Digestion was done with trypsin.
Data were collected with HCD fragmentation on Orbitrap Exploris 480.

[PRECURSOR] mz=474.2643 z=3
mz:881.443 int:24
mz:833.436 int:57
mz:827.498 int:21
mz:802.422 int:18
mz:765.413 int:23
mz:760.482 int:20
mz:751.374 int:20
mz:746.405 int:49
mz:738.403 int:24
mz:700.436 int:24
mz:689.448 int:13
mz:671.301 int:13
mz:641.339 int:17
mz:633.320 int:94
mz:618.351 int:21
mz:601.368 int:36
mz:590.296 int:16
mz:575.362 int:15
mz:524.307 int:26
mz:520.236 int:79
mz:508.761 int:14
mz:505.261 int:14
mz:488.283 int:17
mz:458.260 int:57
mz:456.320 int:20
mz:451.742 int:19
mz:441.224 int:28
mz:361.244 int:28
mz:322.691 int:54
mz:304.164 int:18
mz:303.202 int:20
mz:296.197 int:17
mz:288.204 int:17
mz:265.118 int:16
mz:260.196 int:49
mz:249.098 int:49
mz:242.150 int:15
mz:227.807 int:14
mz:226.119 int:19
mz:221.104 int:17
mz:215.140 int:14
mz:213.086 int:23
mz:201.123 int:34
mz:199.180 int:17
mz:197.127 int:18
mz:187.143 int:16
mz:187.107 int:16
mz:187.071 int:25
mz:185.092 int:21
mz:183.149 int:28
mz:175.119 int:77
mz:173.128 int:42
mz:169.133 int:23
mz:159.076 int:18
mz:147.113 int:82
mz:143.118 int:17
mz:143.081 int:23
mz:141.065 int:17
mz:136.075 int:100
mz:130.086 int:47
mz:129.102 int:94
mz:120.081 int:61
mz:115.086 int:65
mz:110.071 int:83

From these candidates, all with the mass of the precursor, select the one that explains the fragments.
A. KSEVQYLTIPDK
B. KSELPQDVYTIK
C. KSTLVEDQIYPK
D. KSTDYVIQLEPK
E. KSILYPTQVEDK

Candidate B.

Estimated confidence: 90%
Assigned peaks:
y1-H2O	129.102
y1-NH3	130.086
imm(Y)	136.075
y1	147.113
y2	260.196
y3	361.244
b4	458.260
y4	524.307
y6	738.403
Likely interfering peptide: AAVYNHFISDGVK (3+, m/z 474.24): b2 143.081, b3 242.150, y3 303.202, y5 505.261, y7 765.413